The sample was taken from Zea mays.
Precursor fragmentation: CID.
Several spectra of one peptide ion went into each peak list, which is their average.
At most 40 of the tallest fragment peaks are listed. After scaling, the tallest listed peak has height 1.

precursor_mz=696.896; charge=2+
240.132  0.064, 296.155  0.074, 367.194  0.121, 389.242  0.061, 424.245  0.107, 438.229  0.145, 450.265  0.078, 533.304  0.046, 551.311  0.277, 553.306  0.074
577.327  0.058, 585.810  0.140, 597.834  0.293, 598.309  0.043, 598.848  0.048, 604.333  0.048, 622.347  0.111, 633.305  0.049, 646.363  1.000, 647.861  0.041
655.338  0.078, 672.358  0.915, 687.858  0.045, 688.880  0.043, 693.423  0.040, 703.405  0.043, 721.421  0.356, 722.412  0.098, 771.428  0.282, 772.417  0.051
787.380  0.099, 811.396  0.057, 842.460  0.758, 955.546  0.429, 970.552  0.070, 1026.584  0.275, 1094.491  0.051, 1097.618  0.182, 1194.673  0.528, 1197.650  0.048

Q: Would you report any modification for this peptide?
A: No, nothing to report.

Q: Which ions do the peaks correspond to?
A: 389.242 [y3] | 672.358 [y6] | 771.428 [y7] | 842.460 [y8] | 955.546 [y9] | 1026.584 [y10] | 1097.618 [y11] | 1194.673 [y12] | 597.834 [y12(2+)] | 646.363 [y13(2+)] | 296.155 [b3] | 367.194 [b4] | 438.229 [b5] | 551.311 [b6] | 622.347 [b7] | 721.421 [b8] | 655.338 [y6-NH3] | 533.304 [b6-H2O] | 604.333 [b7-H2O] | 703.405 [b8-H2O] | 693.423 [a8] | 240.132 [int PAA] | 424.245 [int PAAIA] | 450.265 [int PPAAI] | 722.412 [b8 M+1]

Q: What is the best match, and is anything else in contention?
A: TPPAAIAVPADLTR
ID confidence: near certain

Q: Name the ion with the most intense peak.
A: You are looking at y13(2+) at m/z 646.363, which corresponds to the last 13 residues (PPAAIAVPADLTR), charge 2+.